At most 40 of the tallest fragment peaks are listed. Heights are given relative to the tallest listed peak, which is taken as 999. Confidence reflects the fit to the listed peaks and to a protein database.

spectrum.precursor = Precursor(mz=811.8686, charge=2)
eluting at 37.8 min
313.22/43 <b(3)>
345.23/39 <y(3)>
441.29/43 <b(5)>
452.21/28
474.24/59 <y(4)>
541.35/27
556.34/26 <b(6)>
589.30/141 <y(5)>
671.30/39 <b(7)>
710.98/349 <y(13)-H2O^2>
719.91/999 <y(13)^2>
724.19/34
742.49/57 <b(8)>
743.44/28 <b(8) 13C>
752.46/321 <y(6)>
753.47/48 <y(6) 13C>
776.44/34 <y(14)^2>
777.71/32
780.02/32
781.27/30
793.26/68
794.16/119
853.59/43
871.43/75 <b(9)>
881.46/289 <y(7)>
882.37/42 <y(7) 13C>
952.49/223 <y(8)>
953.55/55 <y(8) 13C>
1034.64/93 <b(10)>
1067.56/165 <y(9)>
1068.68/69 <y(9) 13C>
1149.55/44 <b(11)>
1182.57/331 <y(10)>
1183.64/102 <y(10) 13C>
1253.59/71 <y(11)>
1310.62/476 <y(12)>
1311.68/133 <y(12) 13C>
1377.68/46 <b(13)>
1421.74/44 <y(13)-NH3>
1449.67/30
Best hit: AIQGADDAEYDEVAR
Match probability: 99%
Next best: none found
Monoisotopic mass: 1621.7220 Da
Share of listed intensity explained: 91%
Bond coverage: 13 of 14
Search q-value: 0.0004
Protein's organism: Butyrivibrio fibrisolvens
Observed mass: 1621.723 Da

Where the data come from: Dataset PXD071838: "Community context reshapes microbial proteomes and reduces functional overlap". Proteins were subjected to digestion with trypsin. For these spectra the fragmentation method was CID. Fragment masses are of low resolution, good to about 0.5 m/z.